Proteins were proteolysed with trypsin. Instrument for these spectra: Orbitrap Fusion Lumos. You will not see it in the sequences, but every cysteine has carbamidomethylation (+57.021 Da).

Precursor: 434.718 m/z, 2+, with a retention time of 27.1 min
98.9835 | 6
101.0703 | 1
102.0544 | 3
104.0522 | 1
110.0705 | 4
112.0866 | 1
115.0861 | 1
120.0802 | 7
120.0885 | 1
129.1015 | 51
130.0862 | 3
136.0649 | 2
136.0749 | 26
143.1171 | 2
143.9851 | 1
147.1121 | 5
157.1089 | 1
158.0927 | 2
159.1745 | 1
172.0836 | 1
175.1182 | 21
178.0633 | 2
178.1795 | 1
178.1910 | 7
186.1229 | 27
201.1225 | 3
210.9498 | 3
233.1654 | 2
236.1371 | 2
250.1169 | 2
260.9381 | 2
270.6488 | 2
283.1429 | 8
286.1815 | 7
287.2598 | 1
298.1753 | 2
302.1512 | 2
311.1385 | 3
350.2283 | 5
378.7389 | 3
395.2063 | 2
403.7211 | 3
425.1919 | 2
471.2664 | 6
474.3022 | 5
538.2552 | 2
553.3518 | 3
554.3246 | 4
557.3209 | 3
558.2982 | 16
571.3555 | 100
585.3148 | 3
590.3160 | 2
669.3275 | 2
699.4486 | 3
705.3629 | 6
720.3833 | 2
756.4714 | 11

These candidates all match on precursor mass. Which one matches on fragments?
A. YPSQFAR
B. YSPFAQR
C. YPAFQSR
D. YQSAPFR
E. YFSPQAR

Final answer: E, YFSPQAR.

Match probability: 0.90
Annotation:
175.12 y1
471.27 y4
236.14 y4^2
558.30 y5
705.36 y6
311.14 b2
157.11 y1-18
158.09 y1-17
270.65 y5-18^2
283.14 a2
101.07 imm(Q)
112.09 imm(R-17)
120.08 imm(F)
136.07 imm(Y)
Probably mixed in: LGKPSLVR/2 at m/z 435.28, with y4 474.30, y5 571.36, y6 699.45, y7 756.47